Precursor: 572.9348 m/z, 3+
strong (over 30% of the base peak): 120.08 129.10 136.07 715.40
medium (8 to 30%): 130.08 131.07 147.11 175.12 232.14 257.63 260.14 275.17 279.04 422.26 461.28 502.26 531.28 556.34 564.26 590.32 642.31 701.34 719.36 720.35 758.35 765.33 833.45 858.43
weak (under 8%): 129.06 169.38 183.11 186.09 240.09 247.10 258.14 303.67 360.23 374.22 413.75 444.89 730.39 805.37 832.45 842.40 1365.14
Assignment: KQEQQYFDEM(+15.99)VQK (90%)
Elemental formula: C74H113N19O26S | Monoisotopic mass: 1715.7825 Da | Cleavages seen: 6 of 12 | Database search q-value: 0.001 | Precursor neutral mass: 1715.783 Da
Identified fragments:
y1+: 147.11
y2+: 275.17
y6+: 765.33
b4++: 257.63
b5+: 642.31
b6+: 805.37
y1-H2O+: 129.10
y1-NH3+: 130.08
y2-NH3+: 258.14
y6-CH4SO+: 701.34
b2-H2O++: 120.08
imm(Y): 136.07

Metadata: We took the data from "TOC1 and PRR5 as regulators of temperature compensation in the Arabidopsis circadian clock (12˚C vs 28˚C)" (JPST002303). This one is from Arabidopsis thaliana. Digestion protease: trypsin. The measurements used Orbitrap Exploris 480 as the mass spectrometer and HCD for fragmentation.